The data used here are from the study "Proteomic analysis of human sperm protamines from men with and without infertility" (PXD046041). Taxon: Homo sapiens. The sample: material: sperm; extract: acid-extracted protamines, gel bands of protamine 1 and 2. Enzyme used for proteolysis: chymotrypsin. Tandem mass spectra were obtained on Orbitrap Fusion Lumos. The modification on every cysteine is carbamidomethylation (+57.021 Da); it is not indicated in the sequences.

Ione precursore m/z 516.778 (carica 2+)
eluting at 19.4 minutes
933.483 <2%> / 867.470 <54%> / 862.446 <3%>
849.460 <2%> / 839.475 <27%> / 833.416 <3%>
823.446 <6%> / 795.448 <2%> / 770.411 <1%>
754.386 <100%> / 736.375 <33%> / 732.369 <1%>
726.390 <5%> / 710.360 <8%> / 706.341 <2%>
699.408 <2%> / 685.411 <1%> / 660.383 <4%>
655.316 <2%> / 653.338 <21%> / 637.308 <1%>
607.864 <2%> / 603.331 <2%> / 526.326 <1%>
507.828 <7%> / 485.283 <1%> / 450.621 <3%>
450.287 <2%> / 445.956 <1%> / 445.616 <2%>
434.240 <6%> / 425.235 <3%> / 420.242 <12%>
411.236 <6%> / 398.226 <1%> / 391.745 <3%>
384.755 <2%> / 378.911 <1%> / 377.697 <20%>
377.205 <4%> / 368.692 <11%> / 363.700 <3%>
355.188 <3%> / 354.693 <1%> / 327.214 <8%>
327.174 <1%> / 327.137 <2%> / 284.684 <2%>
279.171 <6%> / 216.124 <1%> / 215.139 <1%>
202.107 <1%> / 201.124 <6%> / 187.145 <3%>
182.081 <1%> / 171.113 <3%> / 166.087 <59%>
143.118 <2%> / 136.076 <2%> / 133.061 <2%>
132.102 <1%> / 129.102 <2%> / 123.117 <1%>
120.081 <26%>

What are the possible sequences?
VARPGGDTIF (0.99)

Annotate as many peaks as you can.
166.087 → y1
279.171 → y2
706.341 → y7
862.446 → y8
933.483 → y9
171.113 → b2
327.214 → b3
653.338 → b7
327.174 → b7++
754.386 → b8
377.697 → b8++
867.470 → b9
434.240 → b9++
736.375 → b8-H2O
368.692 → b8-H2O++
849.460 → b9-H2O
425.235 → b9-H2O++
143.118 → a2
726.390 → a8
839.475 → a9
187.145 → TI-CO internal
215.139 → TI internal
120.081 → F immonium

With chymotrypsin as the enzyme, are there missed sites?
Missed cleavages: none.

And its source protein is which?
Adenosine 5'-monophosphoramidase HINT1 (HINT1, P49773), residues 10 to 19.

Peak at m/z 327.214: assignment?
Assignment for m/z 327.214: b3, i.e. the first 3 residues (VAR), charge 1+.

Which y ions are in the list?
y1, y2, y7, y8 and y9.